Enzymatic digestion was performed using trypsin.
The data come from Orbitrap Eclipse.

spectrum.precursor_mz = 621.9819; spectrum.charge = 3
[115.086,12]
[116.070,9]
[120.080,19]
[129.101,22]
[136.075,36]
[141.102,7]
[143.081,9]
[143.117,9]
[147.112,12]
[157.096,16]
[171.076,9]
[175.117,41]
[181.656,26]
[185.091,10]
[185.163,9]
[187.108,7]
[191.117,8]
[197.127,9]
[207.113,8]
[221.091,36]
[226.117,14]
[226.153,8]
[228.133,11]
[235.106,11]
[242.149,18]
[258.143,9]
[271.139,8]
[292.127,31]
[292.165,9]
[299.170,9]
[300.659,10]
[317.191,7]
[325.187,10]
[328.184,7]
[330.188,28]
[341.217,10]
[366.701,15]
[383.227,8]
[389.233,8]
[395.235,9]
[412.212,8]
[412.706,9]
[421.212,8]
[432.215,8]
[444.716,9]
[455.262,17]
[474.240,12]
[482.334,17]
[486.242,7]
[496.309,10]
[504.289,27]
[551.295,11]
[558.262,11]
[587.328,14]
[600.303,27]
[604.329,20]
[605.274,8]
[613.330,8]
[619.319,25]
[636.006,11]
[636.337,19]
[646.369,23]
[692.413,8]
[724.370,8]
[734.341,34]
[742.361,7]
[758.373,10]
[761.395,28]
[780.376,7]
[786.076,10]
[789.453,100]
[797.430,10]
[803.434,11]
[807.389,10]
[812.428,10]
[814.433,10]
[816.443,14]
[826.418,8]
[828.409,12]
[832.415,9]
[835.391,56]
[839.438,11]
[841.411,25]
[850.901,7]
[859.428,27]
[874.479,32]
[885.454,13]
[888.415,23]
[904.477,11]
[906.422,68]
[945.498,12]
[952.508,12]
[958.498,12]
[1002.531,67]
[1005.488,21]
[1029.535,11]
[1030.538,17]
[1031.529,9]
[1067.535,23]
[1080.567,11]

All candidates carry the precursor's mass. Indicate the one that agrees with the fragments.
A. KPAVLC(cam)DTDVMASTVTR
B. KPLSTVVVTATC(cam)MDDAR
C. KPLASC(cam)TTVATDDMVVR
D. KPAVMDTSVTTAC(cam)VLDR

Option C: KPLASC(cam)TTVATDDMVVR. A count of matched b and y ions gives 3 for A, 2 for B, 12 for C and 3 for D.

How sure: near certain
Peaks accounted for:
y_1: 175.12
b_4-NH3++: 197.13
b_2: 226.15
b_8-H2O++: 421.21
y_8-H2O++: 444.72
y_4: 504.29
y_5: 619.32
y_6: 734.34
b_7: 758.37
y_7: 835.39
b_8-H2O: 841.41
b_8: 859.43
y_8-H2O: 888.42
y_8: 906.42
b_9: 958.50
y_9: 1005.49
b_10: 1029.54
Probable co-eluting peptide: AAVGALDGSLLEK (2+), giving b_2 143.08, y_1 147.11, b_3 242.15, b_4 299.17, y_3 389.23, y_6 646.37, b_9 742.36, y_7 761.40, y_8 874.48, y_10 1002.53